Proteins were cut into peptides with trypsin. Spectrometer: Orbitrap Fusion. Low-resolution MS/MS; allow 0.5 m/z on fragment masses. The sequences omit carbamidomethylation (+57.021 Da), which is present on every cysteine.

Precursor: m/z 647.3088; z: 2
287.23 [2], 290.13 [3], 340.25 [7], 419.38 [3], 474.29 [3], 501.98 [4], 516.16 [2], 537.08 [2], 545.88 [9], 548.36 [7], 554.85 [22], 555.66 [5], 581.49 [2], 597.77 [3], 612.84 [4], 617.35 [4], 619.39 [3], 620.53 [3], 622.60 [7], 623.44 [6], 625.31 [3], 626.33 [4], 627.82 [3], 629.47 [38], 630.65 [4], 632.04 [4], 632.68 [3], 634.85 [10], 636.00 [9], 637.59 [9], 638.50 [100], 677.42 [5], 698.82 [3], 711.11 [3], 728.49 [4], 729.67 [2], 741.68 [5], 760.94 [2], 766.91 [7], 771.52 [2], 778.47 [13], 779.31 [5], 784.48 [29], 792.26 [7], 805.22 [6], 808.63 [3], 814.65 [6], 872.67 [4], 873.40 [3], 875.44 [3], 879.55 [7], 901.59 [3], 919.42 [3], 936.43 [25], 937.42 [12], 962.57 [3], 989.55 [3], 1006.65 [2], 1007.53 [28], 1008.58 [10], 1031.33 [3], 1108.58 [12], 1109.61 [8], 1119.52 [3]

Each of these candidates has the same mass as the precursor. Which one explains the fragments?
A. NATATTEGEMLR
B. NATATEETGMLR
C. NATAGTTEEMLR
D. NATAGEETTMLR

Answer: C
Ion matches (b and y): 10 for A, 9 for B, 15 for C and 10 for D.

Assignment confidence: firm, 99%
Identified fragments:
* 419.38 = y_3
* 548.36 = y_4
* 677.42 = y_5
* 778.47 = y_6
* 879.55 = y_7
* 936.43 = y_8
* 1007.53 = y_9
* 1108.58 = y_10
* 554.85 = y_10²⁺
* 287.23 = b_3
* 617.35 = b_7
* 875.44 = b_9
* 1119.52 = b_11
* 545.88 = y_10-H2O²⁺
* 340.25 = b_4-H2O
* 638.50 = p-H2O²⁺
* 779.31 = y_6 isotope
* 937.42 = y_8 isotope
* 1008.58 = y_9 isotope
* 1109.61 = y_10 isotope